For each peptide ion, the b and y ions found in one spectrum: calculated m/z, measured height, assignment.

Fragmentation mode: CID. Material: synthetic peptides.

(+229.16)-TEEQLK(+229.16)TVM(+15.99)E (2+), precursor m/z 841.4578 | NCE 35
1) m/z:295.096; h:2; ion:y2
2) m/z:331.218; h:4; ion:b1
3) m/z:460.260; h:8; ion:b2
4) m/z:589.303; h:11; ion:b3
5) m/z:594.355; h:22; ion:b6++
6) m/z:644.879; h:35; ion:b7++
7) m/z:676.352; h:1; ion:y9++
8) m/z:694.414; h:100; ion:b8++
9) m/z:717.362; h:9; ion:b4
10) m/z:767.931; h:23; ion:b9++
11) m/z:830.446; h:3; ion:b5
12) m/z:852.470; h:3; ion:y5
13) m/z:965.554; h:4; ion:y6
14) m/z:1093.612; h:5; ion:y7
15) m/z:1187.704; h:4; ion:b6
16) m/z:1222.655; h:5; ion:y8
17) m/z:1288.751; h:3; ion:b7
18) m/z:1351.698; h:2; ion:y9
19) m/z:1387.820; h:2; ion:b8

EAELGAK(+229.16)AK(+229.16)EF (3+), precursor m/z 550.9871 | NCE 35
1) m/z:166.086; h:7; ion:y1
2) m/z:201.087; h:5; ion:b2
3) m/z:295.129; h:14; ion:y2
4) m/z:330.130; h:16; ion:b3
5) m/z:443.214; h:19; ion:b4
6) m/z:464.769; h:40; ion:b7++
7) m/z:500.235; h:58; ion:b5
8) m/z:540.845; h:35; ion:y5++
9) m/z:571.272; h:9; ion:b6
10) m/z:576.363; h:40; ion:y6++
11) m/z:604.874; h:74; ion:y7++
12) m/z:652.387; h:28; ion:y3
13) m/z:661.416; h:44; ion:y8++
14) m/z:678.916; h:100; ion:b9++
15) m/z:723.424; h:47; ion:y4
16) m/z:725.937; h:19; ion:y9++
17) m/z:743.438; h:14; ion:b10++
18) m/z:928.530; h:2; ion:b7

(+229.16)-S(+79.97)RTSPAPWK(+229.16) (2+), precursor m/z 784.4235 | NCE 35
1) m/z:371.178; h:2; ion:b4++
2) m/z:376.276; h:41; ion:y1
3) m/z:397.169; h:8; ion:b1
4) m/z:414.252; h:5; ion:y5++
5) m/z:455.223; h:9; ion:b6++
6) m/z:457.768; h:1; ion:y6++
7) m/z:503.750; h:2; ion:b7++
8) m/z:553.270; h:5; ion:b2
9) m/z:562.355; h:6; ion:y2
10) m/z:586.343; h:30; ion:y8++
11) m/z:596.789; h:100; ion:b8++
12) m/z:654.317; h:13; ion:b3
13) m/z:659.408; h:72; ion:y3
14) m/z:730.445; h:14; ion:y4
15) m/z:741.349; h:36; ion:b4
16) m/z:827.498; h:75; ion:y5
17) m/z:909.439; h:35; ion:b6
18) m/z:914.530; h:14; ion:y6
19) m/z:1006.492; h:2; ion:b7
20) m/z:1015.577; h:12; ion:y7
21) m/z:1171.678; h:12; ion:y8
22) m/z:1192.571; h:19; ion:b8

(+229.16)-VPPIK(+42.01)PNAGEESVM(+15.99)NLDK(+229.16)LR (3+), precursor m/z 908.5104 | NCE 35
1) m/z:323.234; h:6; ion:y3++
2) m/z:329.239; h:13; ion:b1
3) m/z:636.428; h:2; ion:b4
4) m/z:645.461; h:5; ion:y3
5) m/z:660.879; h:1; ion:y9++
6) m/z:725.400; h:2; ion:y10++
7) m/z:745.906; h:2; ion:b12++
8) m/z:760.488; h:2; ion:y4
9) m/z:806.534; h:7; ion:b5
10) m/z:818.432; h:1; ion:y12++
11) m/z:873.572; h:1; ion:y5
12) m/z:959.499; h:10; ion:y15++
13) m/z:987.615; h:1; ion:y6
14) m/z:1044.552; h:4; ion:y16++
15) m/z:1088.667; h:2; ion:b8
16) m/z:1134.650; h:1; ion:y7
17) m/z:1145.688; h:1; ion:b9
18) m/z:1149.620; h:4; ion:y18++
19) m/z:1198.146; h:100; ion:y19++
20) m/z:1218.664; h:1; ion:b18++
21) m/z:1274.731; h:2; ion:b10
22) m/z:1403.773; h:1; ion:b11

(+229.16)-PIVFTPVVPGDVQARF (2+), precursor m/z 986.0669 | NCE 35
1) m/z:322.187; h:1; ion:y2
2) m/z:327.223; h:2; ion:b1
3) m/z:393.224; h:2; ion:y3
4) m/z:440.307; h:38; ion:b2
5) m/z:521.283; h:3; ion:y4
6) m/z:539.375; h:49; ion:b3
7) m/z:620.352; h:68; ion:y5
8) m/z:643.349; h:2; ion:y12++
9) m/z:686.444; h:52; ion:b4
10) m/z:716.883; h:3; ion:y13++
11) m/z:735.378; h:3; ion:y6
12) m/z:766.417; h:2; ion:y14++
13) m/z:787.492; h:80; ion:b5
14) m/z:792.400; h:4; ion:y7
15) m/z:822.959; h:17; ion:y15++
16) m/z:884.544; h:4; ion:b6
17) m/z:889.453; h:49; ion:y8
18) m/z:903.527; h:24; ion:b15++
19) m/z:988.521; h:3; ion:y9
20) m/z:1082.681; h:46; ion:b8
21) m/z:1087.589; h:3; ion:y10
22) m/z:1184.642; h:100; ion:y11
23) m/z:1236.755; h:1; ion:b10
24) m/z:1285.690; h:40; ion:y12
25) m/z:1351.782; h:36; ion:b11
26) m/z:1432.758; h:55; ion:y13
27) m/z:1450.851; h:2; ion:b12
28) m/z:1531.827; h:24; ion:y14
29) m/z:1578.909; h:2; ion:b13
30) m/z:1644.911; h:9; ion:y15
31) m/z:1649.946; h:1; ion:b14

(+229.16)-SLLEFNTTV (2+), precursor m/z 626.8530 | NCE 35
1) m/z:219.134; h:33; ion:y2
2) m/z:320.182; h:11; ion:y3
3) m/z:434.225; h:22; ion:y4
4) m/z:543.370; h:33; ion:b3
5) m/z:581.293; h:56; ion:y5
6) m/z:672.413; h:56; ion:b4
7) m/z:710.336; h:22; ion:y6
8) m/z:819.481; h:44; ion:b5
9) m/z:933.524; h:44; ion:b6
10) m/z:1034.572; h:100; ion:b7

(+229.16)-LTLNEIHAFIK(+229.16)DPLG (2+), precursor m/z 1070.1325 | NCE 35
1) m/z:343.254; h:3; ion:b1
2) m/z:444.302; h:1; ion:b2
3) m/z:557.386; h:3; ion:b3
4) m/z:670.400; h:3; ion:y10++
5) m/z:671.429; h:4; ion:b4
6) m/z:734.922; h:1; ion:y11++
7) m/z:758.461; h:4; ion:y5
8) m/z:800.472; h:13; ion:b5
9) m/z:848.485; h:8; ion:y13++
10) m/z:870.035; h:10; ion:b11++
11) m/z:871.545; h:4; ion:y6
12) m/z:899.009; h:1; ion:y14++
13) m/z:913.556; h:10; ion:b6
14) m/z:927.548; h:100; ion:b12++
15) m/z:976.074; h:1; ion:b13++
16) m/z:1018.613; h:8; ion:y7
17) m/z:1032.617; h:8; ion:b14++
18) m/z:1050.615; h:4; ion:b7
19) m/z:1089.651; h:5; ion:y8
20) m/z:1121.652; h:5; ion:b8
21) m/z:1226.709; h:6; ion:y9
22) m/z:1268.720; h:4; ion:b9
23) m/z:1339.794; h:3; ion:y10
24) m/z:1381.804; h:4; ion:b10
25) m/z:1468.836; h:1; ion:y11
26) m/z:1582.879; h:1; ion:y12

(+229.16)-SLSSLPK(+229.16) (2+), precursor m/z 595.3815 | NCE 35
1) m/z:317.202; h:17; ion:b1
2) m/z:376.276; h:18; ion:y1
3) m/z:430.286; h:15; ion:b2
4) m/z:437.284; h:2; ion:y6++
5) m/z:473.328; h:100; ion:y2
6) m/z:517.318; h:22; ion:b3
7) m/z:604.350; h:24; ion:b4
8) m/z:673.445; h:19; ion:y4
9) m/z:717.434; h:47; ion:b5
10) m/z:760.477; h:31; ion:y5
11) m/z:814.487; h:8; ion:b6
12) m/z:873.561; h:14; ion:y6

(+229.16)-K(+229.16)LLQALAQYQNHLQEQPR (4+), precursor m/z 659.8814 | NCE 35
1) m/z:272.172; h:14; ion:y2
2) m/z:294.218; h:12; ion:b1++
3) m/z:329.169; h:1; ion:y5++
4) m/z:350.760; h:20; ion:b2++
5) m/z:383.863; h:3; ion:y9+++
6) m/z:385.711; h:3; ion:y6++
7) m/z:400.230; h:37; ion:y3
8) m/z:407.302; h:44; ion:b3++
9) m/z:454.241; h:17; ion:y7++
10) m/z:471.331; h:56; ion:b4++
11) m/z:480.904; h:3; ion:y11+++
12) m/z:506.850; h:100; ion:b5++
13) m/z:511.262; h:13; ion:y8++
14) m/z:529.273; h:33; ion:y4
15) m/z:542.278; h:2; ion:y13+++
16) m/z:563.392; h:100; ion:b6++
17) m/z:565.957; h:8; ion:y14+++
18) m/z:575.292; h:2; ion:y9++
19) m/z:587.428; h:9; ion:b1
20) m/z:598.910; h:79; ion:b7++
21) m/z:608.643; h:85; ion:y15+++
22) m/z:623.037; h:96; ion:b12+++
23) m/z:646.338; h:19; ion:y16+++
24) m/z:660.731; h:1; ion:b13+++
25) m/z:662.939; h:40; ion:b8++
26) m/z:684.032; h:2; ion:y17+++
27) m/z:700.512; h:2; ion:b2
28) m/z:703.418; h:16; ion:b14+++
29) m/z:720.853; h:4; ion:y11++
30) m/z:744.471; h:28; ion:b9++
31) m/z:746.432; h:69; ion:b15+++
32) m/z:756.371; h:17; ion:y12++
33) m/z:770.416; h:86; ion:y6
34) m/z:789.118; h:26; ion:b16+++
35) m/z:808.500; h:81; ion:b10++
36) m/z:812.913; h:9; ion:y13++
37) m/z:813.596; h:15; ion:b3
38) m/z:821.469; h:21; ion:b17+++
39) m/z:848.432; h:24; ion:y14++
40) m/z:865.522; h:89; ion:b11++
41) m/z:907.474; h:31; ion:y7
42) m/z:912.461; h:25; ion:y15++
43) m/z:934.051; h:6; ion:b12++
44) m/z:941.655; h:6; ion:b4
45) m/z:969.003; h:6; ion:y16++
46) m/z:990.593; h:3; ion:b13++
47) m/z:1012.692; h:3; ion:b5
48) m/z:1021.517; h:24; ion:y8
49) m/z:1025.545; h:5; ion:y17++
50) m/z:1054.623; h:1; ion:b14++
51) m/z:1125.776; h:6; ion:b6
52) m/z:1149.576; h:6; ion:y9
53) m/z:1183.173; h:2; ion:b16++
54) m/z:1196.813; h:6; ion:b7
55) m/z:1312.639; h:3; ion:y10
56) m/z:1324.872; h:2; ion:b8

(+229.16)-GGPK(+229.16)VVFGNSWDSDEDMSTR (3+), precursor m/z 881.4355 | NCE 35
1) m/z:276.167; h:2; ion:y2
2) m/z:287.192; h:3; ion:b1
3) m/z:344.213; h:3; ion:b2
4) m/z:363.199; h:2; ion:y3
5) m/z:369.658; h:3; ion:y6++
6) m/z:399.766; h:12; ion:b4++
7) m/z:427.171; h:5; ion:y7++
8) m/z:441.266; h:3; ion:b3
9) m/z:449.300; h:20; ion:b5++
10) m/z:470.687; h:2; ion:y8++
11) m/z:494.239; h:35; ion:y4
12) m/z:498.834; h:32; ion:b6++
13) m/z:528.201; h:3; ion:y9++
14) m/z:572.368; h:23; ion:b7++
15) m/z:600.879; h:38; ion:b8++
16) m/z:609.266; h:12; ion:y5
17) m/z:621.241; h:5; ion:y10++
18) m/z:657.900; h:33; ion:b9++
19) m/z:664.757; h:3; ion:y11++
20) m/z:701.416; h:33; ion:b10++
21) m/z:721.778; h:7; ion:y12++
22) m/z:738.309; h:35; ion:y6
23) m/z:750.289; h:13; ion:y13++
24) m/z:794.456; h:17; ion:b11++
25) m/z:798.524; h:17; ion:b4
26) m/z:823.823; h:7; ion:y14++
27) m/z:851.969; h:100; ion:b12++
28) m/z:853.336; h:37; ion:y7
29) m/z:873.357; h:5; ion:y15++
30) m/z:895.486; h:5; ion:b13++
31) m/z:897.592; h:12; ion:b5
32) m/z:922.891; h:10; ion:y16++
33) m/z:940.368; h:48; ion:y8
34) m/z:952.999; h:37; ion:b14++
35) m/z:996.661; h:12; ion:b6
36) m/z:1017.520; h:22; ion:b15++
37) m/z:1055.395; h:20; ion:y9
38) m/z:1075.034; h:67; ion:b16++
39) m/z:1101.520; h:5; ion:y17++
40) m/z:1140.554; h:12; ion:b17++
41) m/z:1143.729; h:8; ion:b7
42) m/z:1150.047; h:13; ion:y18++
43) m/z:1178.557; h:10; ion:y19++
44) m/z:1184.070; h:5; ion:b18++
45) m/z:1200.750; h:10; ion:b8
46) m/z:1234.594; h:30; ion:b19++
47) m/z:1241.474; h:13; ion:y10
48) m/z:1314.793; h:3; ion:b9
49) m/z:1328.506; h:8; ion:y11
50) m/z:1401.825; h:2; ion:b10
51) m/z:1442.549; h:8; ion:y12
52) m/z:1499.570; h:7; ion:y13
53) m/z:1587.905; h:2; ion:b11
54) m/z:1646.639; h:8; ion:y14

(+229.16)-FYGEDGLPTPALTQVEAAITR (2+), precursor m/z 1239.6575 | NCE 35
1) m/z:377.239; h:9; ion:b1
2) m/z:460.288; h:3; ion:y4
3) m/z:531.325; h:9; ion:y5
4) m/z:540.302; h:11; ion:b2
5) m/z:597.323; h:7; ion:b3
6) m/z:660.367; h:5; ion:y6
7) m/z:726.366; h:16; ion:b4
8) m/z:759.436; h:4; ion:y7
9) m/z:841.393; h:100; ion:b5
10) m/z:887.495; h:5; ion:y8
11) m/z:898.414; h:39; ion:b6
12) m/z:988.542; h:12; ion:y9
13) m/z:1011.498; h:73; ion:b7
14) m/z:1101.626; h:7; ion:y10
15) m/z:1108.551; h:1; ion:b8
16) m/z:1172.663; h:3; ion:y11
17) m/z:1209.599; h:15; ion:b9
18) m/z:1269.716; h:24; ion:y12
19) m/z:1370.764; h:4; ion:y13
20) m/z:1377.689; h:3; ion:b11
21) m/z:1467.817; h:72; ion:y14
22) m/z:1490.773; h:3; ion:b12
23) m/z:1580.901; h:3; ion:y15
24) m/z:1591.821; h:1; ion:b13
25) m/z:1637.922; h:40; ion:y16
26) m/z:1752.949; h:4; ion:y17
27) m/z:1939.013; h:1; ion:y19
28) m/z:1947.990; h:1; ion:b16

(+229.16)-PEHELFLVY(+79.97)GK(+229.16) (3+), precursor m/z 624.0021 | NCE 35
1) m/z:297.166; h:2; ion:b3++
2) m/z:361.687; h:16; ion:b4++
3) m/z:376.276; h:15; ion:y1
4) m/z:388.201; h:41; ion:y4++
5) m/z:418.229; h:27; ion:b5++
6) m/z:433.297; h:42; ion:y2
7) m/z:444.743; h:50; ion:y5++
8) m/z:456.266; h:5; ion:b2
9) m/z:491.763; h:71; ion:b6++
10) m/z:518.278; h:13; ion:y6++
11) m/z:548.305; h:100; ion:b7++
12) m/z:574.820; h:3; ion:y7++
13) m/z:593.324; h:5; ion:b3
14) m/z:597.840; h:29; ion:b8++
15) m/z:676.327; h:82; ion:y3
16) m/z:719.354; h:42; ion:b9++
17) m/z:722.367; h:6; ion:b4
18) m/z:747.865; h:6; ion:b10++
19) m/z:775.395; h:41; ion:y4
20) m/z:835.451; h:14; ion:b5
21) m/z:888.479; h:14; ion:y5
22) m/z:982.520; h:27; ion:b6
23) m/z:1035.548; h:3; ion:y6
24) m/z:1095.604; h:15; ion:b7

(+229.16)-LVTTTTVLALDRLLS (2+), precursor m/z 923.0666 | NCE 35
1) m/z:343.254; h:6; ion:b1
2) m/z:442.323; h:4; ion:b2
3) m/z:488.319; h:6; ion:y4
4) m/z:543.370; h:2; ion:b3
5) m/z:644.418; h:2; ion:b4
6) m/z:745.466; h:4; ion:b5
7) m/z:751.943; h:2; ion:y14++
8) m/z:757.461; h:12; ion:b12++
9) m/z:787.467; h:10; ion:y7
10) m/z:814.003; h:8; ion:b13++
11) m/z:846.513; h:4; ion:b6
12) m/z:870.545; h:100; ion:b14++
13) m/z:900.551; h:13; ion:y8
14) m/z:945.582; h:4; ion:b7
15) m/z:999.620; h:4; ion:y9
16) m/z:1058.666; h:4; ion:b8
17) m/z:1100.667; h:4; ion:y10
18) m/z:1129.703; h:4; ion:b9
19) m/z:1201.715; h:4; ion:y11
20) m/z:1242.787; h:2; ion:b10
21) m/z:1302.763; h:4; ion:y12
22) m/z:1357.814; h:6; ion:b11
23) m/z:1403.810; h:6; ion:y13
24) m/z:1502.879; h:6; ion:y14

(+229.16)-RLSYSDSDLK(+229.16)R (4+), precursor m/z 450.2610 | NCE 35
1) m/z:175.119; h:5; ion:y1
2) m/z:293.697; h:1; ion:b3++
3) m/z:323.234; h:100; ion:y3++
4) m/z:386.271; h:3; ion:b1
5) m/z:418.745; h:1; ion:b5++
6) m/z:424.264; h:43; ion:y5++
7) m/z:471.591; h:4; ion:y10+++
8) m/z:476.258; h:47; ion:b6++
9) m/z:481.777; h:4; ion:y6++
10) m/z:519.775; h:2; ion:b7++
11) m/z:525.293; h:12; ion:y7++
12) m/z:541.975; h:19; ion:b10+++
13) m/z:577.288; h:72; ion:b8++
14) m/z:606.825; h:5; ion:y8++
15) m/z:633.830; h:2; ion:b9++
16) m/z:650.341; h:2; ion:y9++
17) m/z:706.883; h:1; ion:y10++